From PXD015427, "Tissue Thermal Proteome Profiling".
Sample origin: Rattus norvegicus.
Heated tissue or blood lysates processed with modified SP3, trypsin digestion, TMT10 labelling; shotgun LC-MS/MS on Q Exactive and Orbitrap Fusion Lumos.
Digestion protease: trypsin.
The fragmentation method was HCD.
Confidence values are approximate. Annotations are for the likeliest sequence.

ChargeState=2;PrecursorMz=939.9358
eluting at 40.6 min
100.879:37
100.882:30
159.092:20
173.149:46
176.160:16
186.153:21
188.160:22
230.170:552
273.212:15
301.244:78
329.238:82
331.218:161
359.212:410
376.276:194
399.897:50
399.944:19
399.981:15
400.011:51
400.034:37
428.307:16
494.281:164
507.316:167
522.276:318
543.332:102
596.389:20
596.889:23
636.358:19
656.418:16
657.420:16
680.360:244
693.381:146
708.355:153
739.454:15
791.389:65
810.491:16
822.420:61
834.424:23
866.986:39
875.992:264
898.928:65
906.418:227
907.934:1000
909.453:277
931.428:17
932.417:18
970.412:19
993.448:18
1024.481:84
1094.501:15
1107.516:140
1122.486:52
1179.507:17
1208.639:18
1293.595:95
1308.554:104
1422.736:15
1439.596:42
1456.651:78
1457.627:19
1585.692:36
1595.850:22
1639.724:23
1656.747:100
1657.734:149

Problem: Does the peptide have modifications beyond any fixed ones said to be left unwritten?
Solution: Yes, report a TMT 6/10/11-plex tag on the N-terminus, oxidation on M4 and a TMT 6/10/11-plex tag on K11.

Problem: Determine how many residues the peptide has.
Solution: It has 11 residues.

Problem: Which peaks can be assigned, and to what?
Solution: y1 376.28 | y2 507.32 | y3 636.36 | y4 693.38 | y5 822.42 | y6 909.45 | y7 1024.48 | b1 359.21 | b2 522.28 | b3 708.36 | b5 970.41 | y8-CH4SO 1107.52 | y9-CH4SO 1293.60 | b4-CH4SO 791.39 | b5-CH4SO 906.42 | b6-CH4SO 993.45 | b7-CH4SO 1122.49 | b8-CH4SO 1179.51 | b9-CH4SO 1308.55 | b10-CH4SO 1439.60 | a1 331.22 | a2 494.28 | a3 680.36 | p-CH4SO^2+ 907.93 | p-NH3^2+ 931.43 | imm W 159.09 | tag ion 230.17

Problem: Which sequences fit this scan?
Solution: [+229.1629]-EYWM[+15.9949]DSEGEMK[+229.1629]
Match probability: 99%

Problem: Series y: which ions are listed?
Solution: y1, y2, y3, y4, y5, y6 and y7.

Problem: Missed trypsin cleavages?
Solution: No site was missed.